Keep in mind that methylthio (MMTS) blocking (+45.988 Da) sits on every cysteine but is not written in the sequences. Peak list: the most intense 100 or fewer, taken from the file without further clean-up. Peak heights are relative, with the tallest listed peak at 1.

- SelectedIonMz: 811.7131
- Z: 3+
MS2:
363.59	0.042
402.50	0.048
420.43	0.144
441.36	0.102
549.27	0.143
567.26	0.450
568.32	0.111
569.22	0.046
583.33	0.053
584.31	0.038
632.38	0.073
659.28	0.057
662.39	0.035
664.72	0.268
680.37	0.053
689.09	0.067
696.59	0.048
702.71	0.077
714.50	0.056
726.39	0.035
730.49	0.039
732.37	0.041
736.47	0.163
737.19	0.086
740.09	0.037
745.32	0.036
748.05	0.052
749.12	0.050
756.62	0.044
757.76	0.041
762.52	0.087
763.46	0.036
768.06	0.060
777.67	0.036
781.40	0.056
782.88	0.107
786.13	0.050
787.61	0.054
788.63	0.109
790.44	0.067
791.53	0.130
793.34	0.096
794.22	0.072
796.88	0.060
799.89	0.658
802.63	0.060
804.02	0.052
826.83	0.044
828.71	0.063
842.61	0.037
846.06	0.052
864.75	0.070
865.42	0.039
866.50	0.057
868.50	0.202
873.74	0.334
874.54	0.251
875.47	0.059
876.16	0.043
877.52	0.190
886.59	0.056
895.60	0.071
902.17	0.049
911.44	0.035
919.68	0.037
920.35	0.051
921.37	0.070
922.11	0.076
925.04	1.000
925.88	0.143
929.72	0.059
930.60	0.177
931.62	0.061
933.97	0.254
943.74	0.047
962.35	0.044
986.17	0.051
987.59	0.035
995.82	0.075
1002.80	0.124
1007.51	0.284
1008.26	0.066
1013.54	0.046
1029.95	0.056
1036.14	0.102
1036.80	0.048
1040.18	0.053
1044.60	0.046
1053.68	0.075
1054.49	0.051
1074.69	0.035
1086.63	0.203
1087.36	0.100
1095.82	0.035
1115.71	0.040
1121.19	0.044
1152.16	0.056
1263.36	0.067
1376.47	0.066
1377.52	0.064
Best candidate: EGGIGGGGFTSPMDIFETIFGTSR, high, 90%
Modified residues: none; Formula: C107H161N27O36S; Calculated monoisotopic mass: 2432.1318 Da; Cleavages seen: 10 of 23; Species: Bemisia tabaci; Neutral mass: 2432.117 Da
Peak labels: y4 420.43, y5-18 549.27, y5 567.26, y5 13C 568.32, y6-18 662.39, y6 680.37, b9 732.37, b16^2 762.52, y7 781.40, b18-18^2 868.50, b18^2 877.52, b11 920.35, y16^2 925.04, b19^2 933.97, b20^2 1007.51, b21^2 1036.14, b22^2 or y21-18^2 1086.63, b15 1376.47, b15 13C 1377.52

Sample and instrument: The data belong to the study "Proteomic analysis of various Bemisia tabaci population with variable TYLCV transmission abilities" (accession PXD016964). Taxonomy: Bemisia tabaci. Recorded for this sample: material: whole adult insects; medium: cotton seedlings. Enzyme used for proteolysis: trypsin. These spectra were measured on LTQ Orbitrap Velos. Fragment tolerance: 0.5 m/z.